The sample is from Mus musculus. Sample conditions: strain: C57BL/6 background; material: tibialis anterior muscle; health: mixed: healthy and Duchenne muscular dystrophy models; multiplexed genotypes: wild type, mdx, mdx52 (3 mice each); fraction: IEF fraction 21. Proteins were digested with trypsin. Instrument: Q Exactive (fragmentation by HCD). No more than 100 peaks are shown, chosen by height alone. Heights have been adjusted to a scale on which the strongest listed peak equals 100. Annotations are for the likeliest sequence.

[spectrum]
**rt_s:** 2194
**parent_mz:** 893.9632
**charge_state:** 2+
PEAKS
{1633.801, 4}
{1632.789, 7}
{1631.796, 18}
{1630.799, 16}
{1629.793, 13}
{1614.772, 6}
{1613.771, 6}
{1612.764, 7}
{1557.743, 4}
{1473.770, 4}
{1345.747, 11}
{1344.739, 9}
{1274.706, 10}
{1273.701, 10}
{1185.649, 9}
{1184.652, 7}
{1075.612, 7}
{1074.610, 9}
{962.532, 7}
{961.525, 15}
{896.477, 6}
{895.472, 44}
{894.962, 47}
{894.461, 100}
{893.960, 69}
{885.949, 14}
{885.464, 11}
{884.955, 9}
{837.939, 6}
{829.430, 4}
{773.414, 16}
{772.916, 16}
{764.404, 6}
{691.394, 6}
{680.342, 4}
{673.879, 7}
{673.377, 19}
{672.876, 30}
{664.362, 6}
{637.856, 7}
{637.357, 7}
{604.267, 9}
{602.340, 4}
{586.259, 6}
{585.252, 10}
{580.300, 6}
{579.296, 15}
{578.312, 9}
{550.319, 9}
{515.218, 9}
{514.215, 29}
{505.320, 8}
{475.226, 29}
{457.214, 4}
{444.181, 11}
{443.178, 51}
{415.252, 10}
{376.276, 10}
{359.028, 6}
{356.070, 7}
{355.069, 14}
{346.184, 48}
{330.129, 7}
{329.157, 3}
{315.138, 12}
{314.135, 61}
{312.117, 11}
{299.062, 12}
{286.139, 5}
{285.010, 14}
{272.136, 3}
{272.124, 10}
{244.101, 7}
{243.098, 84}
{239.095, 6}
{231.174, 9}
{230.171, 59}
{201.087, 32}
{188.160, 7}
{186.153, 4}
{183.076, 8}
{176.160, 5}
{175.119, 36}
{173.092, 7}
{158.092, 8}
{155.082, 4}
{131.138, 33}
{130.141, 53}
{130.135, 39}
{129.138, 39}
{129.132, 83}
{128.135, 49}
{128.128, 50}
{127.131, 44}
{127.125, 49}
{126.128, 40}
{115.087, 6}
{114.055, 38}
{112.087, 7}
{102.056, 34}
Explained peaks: y1 (175.119) | y3 (346.184) | y4 (475.226) | y5 (604.267) | y6 (961.525) | y7 (1074.610) | y9 (1273.701) | y9++ (637.357) | y10 (1344.739) | y10++ (672.876) | y12++ (772.916) | b1 (114.055) | b2 (243.098) | b3 (314.135) | b4 (443.178) | b5 (514.215) | b6 (585.252) | y1-NH3 (158.092) | y2-NH3 (272.136) | y3-NH3 (329.157) | y4-H2O (457.214) | y8-H2O (1184.652) | y8-NH3 (1185.649) | y10-NH3++ (664.362) | y12-NH3++ (764.404) | a3 (286.139) | precursor-H2O++ (884.955) | precursor++ (893.960) | internal EA-CO (173.092) | internal EA-H2O (183.076) | internal EA (201.087) | internal AEA (272.124) | internal EAE-H2O (312.117) | internal EAE (330.129) | internal K[TMT6plex]EEG (673.377) | imm E (102.056) | imm R-NH3 (112.087) | cleaved tag (230.171) | tag reporter (126.128) | tag reporter (127.125) | tag reporter (127.131) | tag reporter (128.128) | tag reporter (128.135) | tag reporter (129.132) | tag reporter (129.138) | tag reporter (130.135) | tag reporter (130.141) | tag reporter (131.138) | cleaved tag isotope (231.174) | b2 isotope (244.101) | b3 isotope (315.138) | b4 isotope (444.181) | b5 isotope (515.218) | b6 isotope (586.259) | y9++ isotope (637.856) | y12++ isotope (773.414) | precursor-H2O++ isotope (885.464) | precursor++ isotope (894.461) | precursor++ 2nd isotope (894.962) | precursor++ 3rd isotope (895.472) | y6 isotope (962.532) | y7 isotope (1075.612) | y9 isotope (1274.706) | y10 isotope (1345.747)
First choice: [Acetyl]-AEAEAAQLK[TMT6plex]EEGNR (99%)
Intensity explained: 85%
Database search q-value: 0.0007
From protein: Protein unc-45 homolog B (Unc45b, Q8CGY6)
Organism: Mus musculus
Neutral mass: 1785.912 Da
Residues the ladder does not order: G12-N13